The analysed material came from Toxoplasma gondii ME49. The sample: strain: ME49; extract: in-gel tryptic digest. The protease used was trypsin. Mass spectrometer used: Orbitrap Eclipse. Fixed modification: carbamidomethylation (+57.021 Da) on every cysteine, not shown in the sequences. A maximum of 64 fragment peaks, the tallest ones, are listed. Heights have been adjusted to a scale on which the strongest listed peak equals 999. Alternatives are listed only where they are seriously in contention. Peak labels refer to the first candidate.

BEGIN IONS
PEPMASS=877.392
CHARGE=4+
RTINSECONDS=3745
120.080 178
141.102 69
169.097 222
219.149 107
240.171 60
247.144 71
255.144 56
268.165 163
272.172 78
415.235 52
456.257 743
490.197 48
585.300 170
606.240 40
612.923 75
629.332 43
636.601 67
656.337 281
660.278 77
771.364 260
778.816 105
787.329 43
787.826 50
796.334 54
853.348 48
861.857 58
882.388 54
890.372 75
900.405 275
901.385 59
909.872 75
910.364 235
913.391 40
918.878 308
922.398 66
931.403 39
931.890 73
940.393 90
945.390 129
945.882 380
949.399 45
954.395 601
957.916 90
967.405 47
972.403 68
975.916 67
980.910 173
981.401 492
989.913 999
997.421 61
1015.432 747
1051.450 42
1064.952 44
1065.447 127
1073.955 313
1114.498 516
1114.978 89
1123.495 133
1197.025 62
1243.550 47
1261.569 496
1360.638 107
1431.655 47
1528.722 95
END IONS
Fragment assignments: 272.172 is y2, 456.257 is y4, 585.300 is y5, 656.337 is y6, 771.364 is y7, 900.405 is y8, 1015.432 is y9, 1114.498 is y10, 1261.569 is y11, 1360.638 is y12, 1528.722 is y14, 931.403 is b9, 796.334 is b15++, 861.857 is b16++, 890.372 is b17++, 918.878 is b18++, 612.923 is b18+++, 954.395 is b19++, 636.601 is b19+++, 989.913 is b20++, 660.278 is b20+++, 1073.955 is b22++, 1123.495 is b23++, 1197.025 is b24++, 255.144 is y2-NH3, 882.388 is y8-H2O, 997.421 is y9-H2O, 1243.550 is y11-H2O, 490.197 is b5-NH3, 913.391 is b9-H2O, 1051.450 is b10-NH3, 787.329 is b15-H2O++, 787.826 is b15-NH3++, 853.348 is b16-NH3++, 909.872 is b18-H2O++, 910.364 is b18-NH3++, 945.390 is b19-H2O++, 945.882 is b19-NH3++, 980.910 is b20-H2O++, 981.401 is b20-NH3++, 1064.952 is b22-H2O++, 1065.447 is b22-NH3++, 1114.978 is b23-NH3++, 141.102 is AP-CO internal, 169.097 is AP internal, 219.149 is VF-CO internal, 247.144 is VF internal, 268.165 is PAV internal, 415.235 is PAVF internal, 629.332 is PAVFVD internal, 120.080 is immonium F
Candidate: QGTGYMVGHHTM[Oxidation]SSTMGGAAPAVFVDEDAEPSPR
Est. probability: 60%
Could also be: QGTGYM[Oxidation]VGHHTMSSTMGGAAPAVFVDEDAEPSPR (confidence 30%); QGTGYMVGHHTMSSTM[Oxidation]GGAAPAVFVDEDAEPSPR (confidence 10%)
From protein: Multi-pass transmembrane protein (TGME49_219270, A0A125YRY4)
Protein's organism: Toxoplasma gondii
Precursor neutral mass: 3505.539 Da